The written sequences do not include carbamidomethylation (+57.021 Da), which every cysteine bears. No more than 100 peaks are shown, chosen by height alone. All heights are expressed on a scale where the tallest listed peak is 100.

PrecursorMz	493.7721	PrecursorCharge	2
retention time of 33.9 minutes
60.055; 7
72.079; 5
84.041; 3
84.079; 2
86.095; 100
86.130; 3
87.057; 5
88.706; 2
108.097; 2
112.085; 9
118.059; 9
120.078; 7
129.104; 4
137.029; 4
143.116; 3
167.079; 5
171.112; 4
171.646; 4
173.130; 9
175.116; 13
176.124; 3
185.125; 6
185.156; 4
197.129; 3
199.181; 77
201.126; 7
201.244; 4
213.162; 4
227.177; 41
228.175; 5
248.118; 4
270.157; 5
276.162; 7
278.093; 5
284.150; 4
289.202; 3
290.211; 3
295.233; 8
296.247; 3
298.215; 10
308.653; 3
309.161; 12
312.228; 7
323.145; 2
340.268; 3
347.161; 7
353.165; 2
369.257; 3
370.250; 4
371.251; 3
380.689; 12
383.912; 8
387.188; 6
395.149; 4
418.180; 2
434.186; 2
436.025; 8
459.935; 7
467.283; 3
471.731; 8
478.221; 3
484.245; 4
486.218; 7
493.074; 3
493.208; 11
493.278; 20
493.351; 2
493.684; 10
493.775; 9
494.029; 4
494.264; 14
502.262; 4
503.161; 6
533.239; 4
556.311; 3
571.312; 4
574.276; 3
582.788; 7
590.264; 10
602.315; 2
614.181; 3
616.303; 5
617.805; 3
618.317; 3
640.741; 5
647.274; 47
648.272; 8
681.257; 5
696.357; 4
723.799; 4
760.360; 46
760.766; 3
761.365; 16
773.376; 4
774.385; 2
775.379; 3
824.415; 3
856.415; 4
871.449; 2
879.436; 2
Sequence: LIIGGGEGDR, fairly confident, 95%
Calculated monoisotopic mass: 985.5193 Da | Mass error: +10.5 ppm | Explained intensity: 48% | Cleavages seen: 6 of 9 | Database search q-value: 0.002 | Protein: 2-methylcitrate dehydratase (prpD, I3R9U2)
Assigned peaks:
L/I immonium 86.095
int(IG) 171.112
y1 175.116
a2 199.181
b2 227.177
y3 347.161
y8(2+) 380.689
y5 533.239
y6 590.264
y7 647.274
y7 M+1 648.272
y8 760.360
y8 M+1 761.365
y9-NH3 856.415

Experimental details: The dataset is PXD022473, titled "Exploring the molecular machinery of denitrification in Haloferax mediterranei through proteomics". Source species: Haloferax mediterranei ATCC 33500. Experimental condition: strain: R-4 (ATCC 33500); material: membrane fraction (detergent micelles); genotype: wild type; treatment: anaerobic with 50 mM nitrate (denitrifying); time: 6 days anaerobic incubation; medium: 20% salt water with 0.5% yeast extract; extract: Triton X-100 solubilised membrane proteins; method: reversed-phase peptide LC, positive ESI QTOF, Auto MS/MS. The protease here was trypsin. Fragmentation = CID.